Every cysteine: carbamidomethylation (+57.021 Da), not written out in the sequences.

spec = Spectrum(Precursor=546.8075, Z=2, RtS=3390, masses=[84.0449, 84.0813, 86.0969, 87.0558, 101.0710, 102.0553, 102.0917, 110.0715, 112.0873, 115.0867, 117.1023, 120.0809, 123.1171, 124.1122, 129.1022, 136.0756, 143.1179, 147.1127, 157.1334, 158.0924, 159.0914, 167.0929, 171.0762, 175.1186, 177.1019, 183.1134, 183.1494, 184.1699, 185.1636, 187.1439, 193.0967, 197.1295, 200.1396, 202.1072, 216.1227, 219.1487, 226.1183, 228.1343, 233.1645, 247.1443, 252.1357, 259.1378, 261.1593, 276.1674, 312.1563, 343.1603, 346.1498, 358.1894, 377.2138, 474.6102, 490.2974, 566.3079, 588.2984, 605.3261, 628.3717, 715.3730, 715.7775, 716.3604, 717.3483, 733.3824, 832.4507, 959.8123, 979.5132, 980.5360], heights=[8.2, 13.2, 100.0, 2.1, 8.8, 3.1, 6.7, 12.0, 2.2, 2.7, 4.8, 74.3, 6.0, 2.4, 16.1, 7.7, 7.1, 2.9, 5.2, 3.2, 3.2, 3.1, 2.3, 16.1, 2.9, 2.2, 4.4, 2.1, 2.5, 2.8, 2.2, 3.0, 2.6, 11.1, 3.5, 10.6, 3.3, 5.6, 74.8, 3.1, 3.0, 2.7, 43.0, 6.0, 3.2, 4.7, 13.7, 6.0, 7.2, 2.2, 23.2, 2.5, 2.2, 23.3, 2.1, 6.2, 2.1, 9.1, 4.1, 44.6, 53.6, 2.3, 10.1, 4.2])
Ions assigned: 175.1186 is y1; 276.1674 is y2; 377.2138 is y3; 490.2974 is y4; 605.3261 is y5; 733.3824 is y6; 832.4507 is y7; 979.5132 is y8; 261.1593 is b2; 158.0924 is y1-17; 259.1378 is y2-17; 588.2984 is y5-17; 715.3730 is y6-18; 716.3604 is y6-17; 358.1894 is y6-18^2; 233.1645 is a2; 200.1396 is internal VQ-28; 219.1487 is internal FV-28; 228.1343 is internal VQ; 247.1443 is internal FV; 343.1603 is internal VQD; 84.0449 is immonium Q-17; 86.0969 is immonium L/I; 101.0710 is immonium Q; 112.0873 is immonium R-17; 120.0809 is immonium F
Best hit: LFVQDLTTR - very strong
Modifications: none; Error: +2.7 ppm; Bond coverage: 8 of 8; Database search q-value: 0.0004; Neutral mass: 1091.600 Da

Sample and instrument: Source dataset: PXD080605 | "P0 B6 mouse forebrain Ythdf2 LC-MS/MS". Biological source: Mus musculus. Recorded for this sample: strain: C57BL/6; material: forebrain; time: postnatal day 0; genotype: Mettl14 conditional knockout (Nestin-Cre); treatment: Ythdf2 antibody pull-down; extract: co-immunoprecipitation, in-gel digest. The proteins underwent trypsin digestion. The mass spectrometer used was Q Exactive Plus, with HCD as the fragmentation method.